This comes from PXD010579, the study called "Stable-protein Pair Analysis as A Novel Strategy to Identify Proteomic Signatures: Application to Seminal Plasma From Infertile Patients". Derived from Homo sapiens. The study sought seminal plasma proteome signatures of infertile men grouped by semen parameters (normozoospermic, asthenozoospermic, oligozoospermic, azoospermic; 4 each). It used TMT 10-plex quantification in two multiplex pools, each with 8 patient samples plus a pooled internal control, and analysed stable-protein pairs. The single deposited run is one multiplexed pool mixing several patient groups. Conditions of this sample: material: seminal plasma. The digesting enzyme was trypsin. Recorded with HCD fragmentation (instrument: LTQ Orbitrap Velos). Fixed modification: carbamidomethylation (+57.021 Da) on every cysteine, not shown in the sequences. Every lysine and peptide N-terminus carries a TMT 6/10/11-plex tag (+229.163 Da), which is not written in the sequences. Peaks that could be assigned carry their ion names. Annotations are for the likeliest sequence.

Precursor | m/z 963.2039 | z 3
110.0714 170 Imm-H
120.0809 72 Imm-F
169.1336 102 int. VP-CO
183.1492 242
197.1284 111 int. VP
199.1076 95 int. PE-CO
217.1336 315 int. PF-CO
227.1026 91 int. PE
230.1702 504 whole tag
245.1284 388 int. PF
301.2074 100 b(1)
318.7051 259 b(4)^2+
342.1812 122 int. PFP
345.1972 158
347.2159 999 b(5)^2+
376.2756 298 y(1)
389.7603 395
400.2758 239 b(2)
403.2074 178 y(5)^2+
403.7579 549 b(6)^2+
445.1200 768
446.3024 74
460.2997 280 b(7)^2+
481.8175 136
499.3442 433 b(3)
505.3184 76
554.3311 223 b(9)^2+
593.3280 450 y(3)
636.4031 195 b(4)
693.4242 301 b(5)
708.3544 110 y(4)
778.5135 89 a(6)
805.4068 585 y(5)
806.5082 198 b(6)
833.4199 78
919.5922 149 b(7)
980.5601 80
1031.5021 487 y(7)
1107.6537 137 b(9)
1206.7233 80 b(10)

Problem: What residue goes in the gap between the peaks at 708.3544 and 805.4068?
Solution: Gap 97.0524: proline (P), residue mass 97.0528.

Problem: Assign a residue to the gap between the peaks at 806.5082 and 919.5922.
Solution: Gap 113.0840: leucine or isoleucine (L/I), residue mass 113.0841.

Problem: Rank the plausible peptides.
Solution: AVVHGILMGVPVPFPIPEPDGCK (0.99)

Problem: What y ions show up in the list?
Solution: y1, y3, y4, y5 and y7.